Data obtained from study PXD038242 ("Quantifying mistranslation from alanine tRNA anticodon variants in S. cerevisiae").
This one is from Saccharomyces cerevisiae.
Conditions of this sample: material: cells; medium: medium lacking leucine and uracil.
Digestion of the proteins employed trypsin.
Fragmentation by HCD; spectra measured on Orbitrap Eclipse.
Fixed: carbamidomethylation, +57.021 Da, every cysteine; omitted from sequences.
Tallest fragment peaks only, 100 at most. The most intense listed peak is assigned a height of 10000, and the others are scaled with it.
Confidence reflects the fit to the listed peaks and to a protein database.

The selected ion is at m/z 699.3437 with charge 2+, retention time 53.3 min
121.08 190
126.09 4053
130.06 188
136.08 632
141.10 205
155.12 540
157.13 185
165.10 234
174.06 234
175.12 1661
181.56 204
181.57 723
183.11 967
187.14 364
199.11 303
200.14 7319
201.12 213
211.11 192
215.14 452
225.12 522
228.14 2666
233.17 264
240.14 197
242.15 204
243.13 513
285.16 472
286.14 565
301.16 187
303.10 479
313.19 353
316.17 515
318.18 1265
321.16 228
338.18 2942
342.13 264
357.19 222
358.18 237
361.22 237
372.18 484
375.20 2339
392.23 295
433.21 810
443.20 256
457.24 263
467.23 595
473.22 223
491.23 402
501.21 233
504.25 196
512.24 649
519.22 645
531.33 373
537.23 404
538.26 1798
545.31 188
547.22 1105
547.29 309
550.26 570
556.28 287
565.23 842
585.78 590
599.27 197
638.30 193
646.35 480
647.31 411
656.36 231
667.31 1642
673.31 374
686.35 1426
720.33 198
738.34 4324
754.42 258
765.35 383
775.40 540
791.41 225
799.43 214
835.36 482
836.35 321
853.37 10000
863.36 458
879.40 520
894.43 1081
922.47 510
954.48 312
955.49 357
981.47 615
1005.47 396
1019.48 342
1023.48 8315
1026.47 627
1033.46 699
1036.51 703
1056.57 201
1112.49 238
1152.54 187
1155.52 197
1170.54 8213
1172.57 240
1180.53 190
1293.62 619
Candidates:
1. NLFK[+42.0106]DAEAEYR (prob. 99%)
Mods: acetylation on K4; Chemical formula: C62H92N16O21; Matched intensity: 69%; Protein: Vesicular-fusion protein SEC18 (SEC18, P18759)
What each peak is: imm. K(ac)-17 (126.09), imm. Y (136.08), y1 (175.12), a2 (200.14), b2-17 (211.11), b2 (228.14), internal K[+42.0106]D (286.14), internal FK[+42.0106] (318.18), y2-17 (321.16), y2 (338.18), b3-18 (357.19), b3-17 (358.18), b3 (375.20), internal FK[+42.0106]D (433.21), y3 (467.23), internal FK[+42.0106]DA (504.25), y8^2+ (512.24), y4 (538.26), b4 (545.31), y9^2+ (585.78), y5 (667.31), y6-18 (720.33), y6 (738.34), y7-18 (835.36), y7-17 (836.35), y7 (853.37), y8-18 (1005.47), y8 (1023.48), y9-18 (1152.54), y9 (1170.54)